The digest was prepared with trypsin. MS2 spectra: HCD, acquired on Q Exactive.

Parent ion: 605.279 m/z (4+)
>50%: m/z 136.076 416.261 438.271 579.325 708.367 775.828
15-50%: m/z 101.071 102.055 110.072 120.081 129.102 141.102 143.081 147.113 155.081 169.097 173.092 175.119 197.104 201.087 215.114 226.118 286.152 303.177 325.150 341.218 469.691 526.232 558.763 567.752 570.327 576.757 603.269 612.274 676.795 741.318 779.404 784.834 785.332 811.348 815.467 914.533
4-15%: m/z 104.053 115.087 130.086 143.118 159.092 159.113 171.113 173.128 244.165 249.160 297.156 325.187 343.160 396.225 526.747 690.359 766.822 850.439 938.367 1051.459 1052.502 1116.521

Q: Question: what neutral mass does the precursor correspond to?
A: Computed: 2417.087 Da. Method: (m/z − 1.00728) × 4.

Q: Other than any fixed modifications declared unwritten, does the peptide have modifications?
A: Nope.

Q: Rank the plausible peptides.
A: FDQHSGEHLTAEESAAEYLQR
Match confidence: 0.99

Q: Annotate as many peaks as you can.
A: 101.071: imm(Q); 102.055: imm(E); 110.072: imm(H); 115.087: internal AA-CO; 120.081: imm(F); 136.076: imm(Y); 143.081: internal AA; 155.081: internal TA-H2O; 173.092: internal TA; 175.119: y1; 201.087: internal AE; 286.152: y2-NH3; 303.177: y2; 416.261: y3; 469.691: b8^2+; 526.232: b9^2+; 567.752: b10-H2O^2+; 576.757: b10^2+; 579.325: y4; 603.269: b11-H2O^2+; 612.274: b11^2+; 676.795: b12^2+; 690.359: y5-H2O; 708.367: y5; 741.318: b13^2+; 775.828: b14-H2O^2+; 779.404: y6; 784.834: b14^2+; 785.332: b14^2+ isotope; 811.348: b15-H2O^2+; 850.439: y7; 938.367: b8; 1051.459: b9

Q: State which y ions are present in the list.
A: y1, y2, y3, y4, y5, y6 and y7.

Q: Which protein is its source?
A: ATP-binding cassette sub-family F member 1 (Dmel\CG1703, Q9VYW4), residues 742 to 762 (shared; other genes: 1).

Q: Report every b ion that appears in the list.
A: b8, b9, b10, b11, b12, b13 and b14.

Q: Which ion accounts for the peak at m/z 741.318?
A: At m/z 741.318 the ion is b13^2+, which denotes the first 13 residues (FDQHSGEHLTAEE), charge 2+.